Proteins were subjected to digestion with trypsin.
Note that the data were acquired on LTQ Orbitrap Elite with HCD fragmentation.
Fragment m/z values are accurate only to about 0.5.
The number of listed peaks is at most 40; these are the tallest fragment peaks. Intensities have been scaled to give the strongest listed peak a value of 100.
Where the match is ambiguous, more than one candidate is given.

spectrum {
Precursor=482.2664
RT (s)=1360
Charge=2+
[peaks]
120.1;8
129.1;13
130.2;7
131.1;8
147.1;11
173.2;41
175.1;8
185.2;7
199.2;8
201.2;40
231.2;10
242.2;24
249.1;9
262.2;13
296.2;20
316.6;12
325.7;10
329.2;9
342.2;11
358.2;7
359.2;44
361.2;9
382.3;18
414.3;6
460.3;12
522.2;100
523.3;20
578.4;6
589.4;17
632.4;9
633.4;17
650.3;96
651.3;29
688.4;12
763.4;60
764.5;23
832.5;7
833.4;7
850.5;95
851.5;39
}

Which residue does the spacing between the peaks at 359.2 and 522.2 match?
Observed 163.0, residue mass 163.1, matched to tyrosine (Y).

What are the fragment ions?
mz,ion
522.2,y4
650.3,y5
850.5,y7
763.4,y6
359.2,y3
173.2,a2
201.2,b2
851.5,y7 M+1
651.3,y5 M+1
764.5,y6 M+1
523.3,y4 M+1
296.2,b3-H2O
382.3,y6++
633.4,y5-NH3
262.2,y2
342.2,y3-NH3
325.7,y5++
632.4,y5-H2O
175.1,y1
832.5,y7-H2O
414.3,a4

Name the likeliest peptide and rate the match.
  ISIQYPSR | 99%

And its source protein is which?
GHMP kinase N-terminal domain-containing protein (Ccel_1041, B8I9E3, Ruminiclostridium cellulolyticum), residues 31 to 38.

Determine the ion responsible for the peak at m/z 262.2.
The identity of the m/z 262.2 peak is y2: the last 2 residues (SR), charge 1+.

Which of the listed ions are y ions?
y1, y2, y3, y4, y5, y6 and y7.

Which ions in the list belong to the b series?
b2.